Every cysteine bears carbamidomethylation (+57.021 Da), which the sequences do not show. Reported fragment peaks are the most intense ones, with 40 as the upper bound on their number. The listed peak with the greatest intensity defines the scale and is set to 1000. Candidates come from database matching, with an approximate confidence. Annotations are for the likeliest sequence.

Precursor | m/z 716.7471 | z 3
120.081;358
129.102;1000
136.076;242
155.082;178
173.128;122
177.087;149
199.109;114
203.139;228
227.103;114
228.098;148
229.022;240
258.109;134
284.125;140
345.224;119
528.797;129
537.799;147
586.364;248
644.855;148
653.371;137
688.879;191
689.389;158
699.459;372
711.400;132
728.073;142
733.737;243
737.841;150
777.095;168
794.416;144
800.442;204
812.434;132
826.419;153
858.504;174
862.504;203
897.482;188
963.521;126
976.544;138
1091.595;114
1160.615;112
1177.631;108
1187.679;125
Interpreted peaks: y6 (699.459), imm F (120.081), y5 (586.364), imm Y (136.076), y7 (862.504), b7 (858.504), y8 (976.544), y3 (345.224), b2-NH3 (227.103), y10-NH3 (1160.615), y10 (1177.631)
Peptide call: KDVRFIVLSNNYLQIRGI - 90%
Elemental formula: C98H162N28O26; Theoretical neutral mass: 2147.2215 Da; Error: -0.9 ppm; Intensity explained: 29%; Cleavages seen: 7 of 17; From protein: Neural cell adhesion molecule 1 (NCAM1, P13591); Residues: 162-179; Order not fixed by the main ion series: K1-V7, S9-N10, Q14-I15, R16-I18

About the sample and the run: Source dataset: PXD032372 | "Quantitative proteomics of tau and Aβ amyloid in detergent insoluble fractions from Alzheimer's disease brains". The sample is from Homo sapiens. Recorded for this sample: material: frontal cortex; clinical group: Alzheimer's disease. The protease here was Lys-N. Fragmentation by HCD; spectra measured on Orbitrap Eclipse.